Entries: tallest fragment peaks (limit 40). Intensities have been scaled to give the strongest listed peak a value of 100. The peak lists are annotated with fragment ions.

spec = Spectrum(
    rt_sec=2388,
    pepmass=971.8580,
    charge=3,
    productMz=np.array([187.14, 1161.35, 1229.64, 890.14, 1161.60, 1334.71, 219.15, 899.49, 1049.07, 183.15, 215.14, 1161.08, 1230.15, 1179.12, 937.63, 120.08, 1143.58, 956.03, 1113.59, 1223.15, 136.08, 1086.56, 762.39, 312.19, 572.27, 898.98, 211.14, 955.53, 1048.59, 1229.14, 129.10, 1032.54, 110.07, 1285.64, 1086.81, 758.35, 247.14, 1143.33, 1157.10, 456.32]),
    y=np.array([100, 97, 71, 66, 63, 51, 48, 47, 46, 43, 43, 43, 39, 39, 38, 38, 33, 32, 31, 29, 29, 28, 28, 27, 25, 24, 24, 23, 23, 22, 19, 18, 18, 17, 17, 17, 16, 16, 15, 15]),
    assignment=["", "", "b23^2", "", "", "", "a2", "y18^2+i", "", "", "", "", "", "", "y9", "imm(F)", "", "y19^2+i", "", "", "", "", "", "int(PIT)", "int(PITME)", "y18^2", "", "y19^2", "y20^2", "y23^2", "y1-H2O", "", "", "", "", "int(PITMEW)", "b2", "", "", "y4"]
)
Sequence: FVPITMEWLTDGEDTGLAPGKKAPVLK
Assignment confidence: 90%
Mods: none | Calculated mass: 2912.5358 Da | Error: +5.6 ppm | Bond coverage: 7 of 26 | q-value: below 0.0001 | From protein: exo-alpha-sialidase (Amuc_0625, B2UPI5) | Location: 393-419 | Taxon: Akkermansia muciniphila | Precursor neutral mass: 2912.552 Da | Order not shown by the fragments: F1-V2, P3-I4, T5-E7, T10-A18, P19-A23, P24-K27

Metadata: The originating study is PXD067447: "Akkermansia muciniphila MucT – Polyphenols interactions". Sample species: Akkermansia muciniphila ATCC BAA-835. Sample conditions: strain: MucT (ATCC BAA-835); material: cells; medium: basal medium; treatment: vehicle control; time: 21 h. The protein sample was treated with trypsin for digestion. Fragment spectra were generated by HCD and measured on Orbitrap Exploris 480.